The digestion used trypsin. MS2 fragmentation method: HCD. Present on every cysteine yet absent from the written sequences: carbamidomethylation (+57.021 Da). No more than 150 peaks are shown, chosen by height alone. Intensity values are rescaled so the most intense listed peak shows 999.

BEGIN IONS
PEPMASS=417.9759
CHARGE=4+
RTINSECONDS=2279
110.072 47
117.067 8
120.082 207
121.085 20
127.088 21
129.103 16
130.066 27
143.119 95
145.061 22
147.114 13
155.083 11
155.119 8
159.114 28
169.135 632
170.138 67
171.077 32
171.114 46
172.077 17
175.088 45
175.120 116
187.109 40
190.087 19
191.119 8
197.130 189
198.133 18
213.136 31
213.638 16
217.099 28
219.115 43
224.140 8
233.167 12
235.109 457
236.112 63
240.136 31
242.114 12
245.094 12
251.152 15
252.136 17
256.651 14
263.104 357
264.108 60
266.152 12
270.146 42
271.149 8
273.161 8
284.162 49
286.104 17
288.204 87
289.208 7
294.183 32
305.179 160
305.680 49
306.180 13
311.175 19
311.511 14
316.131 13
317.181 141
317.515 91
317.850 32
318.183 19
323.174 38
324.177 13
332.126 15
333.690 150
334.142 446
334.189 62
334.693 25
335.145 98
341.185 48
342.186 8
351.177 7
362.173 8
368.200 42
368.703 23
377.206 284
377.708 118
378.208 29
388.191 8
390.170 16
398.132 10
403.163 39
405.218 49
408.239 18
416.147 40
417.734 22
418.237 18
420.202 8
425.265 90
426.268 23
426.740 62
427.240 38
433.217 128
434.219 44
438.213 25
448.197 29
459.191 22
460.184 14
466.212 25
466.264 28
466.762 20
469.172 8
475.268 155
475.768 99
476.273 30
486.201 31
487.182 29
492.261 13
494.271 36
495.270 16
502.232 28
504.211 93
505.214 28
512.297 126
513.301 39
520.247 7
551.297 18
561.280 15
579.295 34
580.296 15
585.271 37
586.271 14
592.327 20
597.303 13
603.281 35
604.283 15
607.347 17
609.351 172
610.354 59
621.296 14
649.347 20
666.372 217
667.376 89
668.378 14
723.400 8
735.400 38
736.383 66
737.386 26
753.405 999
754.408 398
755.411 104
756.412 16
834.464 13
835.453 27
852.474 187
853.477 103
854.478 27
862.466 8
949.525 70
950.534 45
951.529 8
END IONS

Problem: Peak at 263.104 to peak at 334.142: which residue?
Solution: The residue mass of alanine (A) is 71.037, which matches the gap of 71.038.

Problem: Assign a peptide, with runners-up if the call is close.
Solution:
  DFAVSTVPVSGPSHLR 0.99

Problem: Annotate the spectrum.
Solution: [(175.120, "y1"), (288.204, "y2"), (425.265, "y3"), (213.136, "y3++"), (512.297, "y4"), (256.651, "y4++"), (609.351, "y5"), (305.179, "y5++"), (666.372, "y6"), (333.690, "y6++"), (753.405, "y7"), (377.206, "y7++"), (852.474, "y8"), (426.740, "y8++"), (949.525, "y9"), (475.268, "y9++"), (317.181, "y9+++"), (334.693, "y13++++"), (263.104, "b2"), (334.142, "b3"), (520.247, "b5"), (621.296, "b6"), (408.239, "y3-NH3"), (592.327, "y5-NH3"), (649.347, "y6-NH3"), (735.400, "y7-H2O"), (736.383, "y7-NH3"), (368.200, "y7-H2O++"), (834.464, "y8-H2O"), (835.453, "y8-NH3"), (466.264, "y9-H2O++"), (245.094, "b2-H2O"), (316.131, "b3-H2O"), (502.232, "b5-H2O"), (603.281, "b6-H2O"), (235.109, "a2"), (117.067, "int(SG-CO)"), (127.088, "int(GP-CO)"), (143.119, "int(AV-CO)"), (145.061, "int(SG)"), (155.083, "int(GP)"), (159.114, "int(VS-CO)"), (169.135, "int(VP-CO)"), (171.114, "int(AV)"), (187.109, "int(VS)"), (191.119, "int(FA-CO)"), (197.130, "int(VP)"), (219.115, "int(FA)"), (242.114, "int(SGP)"), (251.152, "int(HL)"), (266.152, "int(PVS-H2O)"), (284.162, "int(PVS)"), (318.183, "int(FAV)"), (341.185, "int(PVSG)"), (405.218, "int(FAVS)"), (110.072, "imm H"), (120.082, "imm F"), (121.085, "imm F 13C"), (170.138, "int(VP-CO) 13C"), (198.133, "int(VP) 13C"), (213.638, "y3++ 13C"), (236.112, "a2 13C"), (264.108, "b2 13C"), (289.208, "y2 13C"), (305.680, "y5++ 13C"), (306.180, "y5++ 13C2"), (317.515, "y9+++ 13C"), (317.850, "y9+++ 13C2"), (334.189, "y6++ 13C"), (335.145, "b3 13C"), (342.186, "int(PVSG) 13C"), (368.703, "y7-H2O++ 13C"), (377.708, "y7++ 13C"), (378.208, "y7++ 13C2"), (426.268, "y3 13C"), (427.240, "y8++ 13C"), (466.762, "y9-H2O++ 13C"), (475.768, "y9++ 13C"), (476.273, "y9++ 13C2"), (513.301, "y4 13C"), (604.283, "b6-H2O 13C"), (610.354, "y5 13C"), (667.376, "y6 13C"), (668.378, "y6 13C2"), (737.386, "y7-NH3 13C"), (754.408, "y7 13C"), (755.411, "y7 13C2"), (756.412, "y7 13C3"), (853.477, "y8 13C"), (854.478, "y8 13C2"), (950.534, "y9 13C")]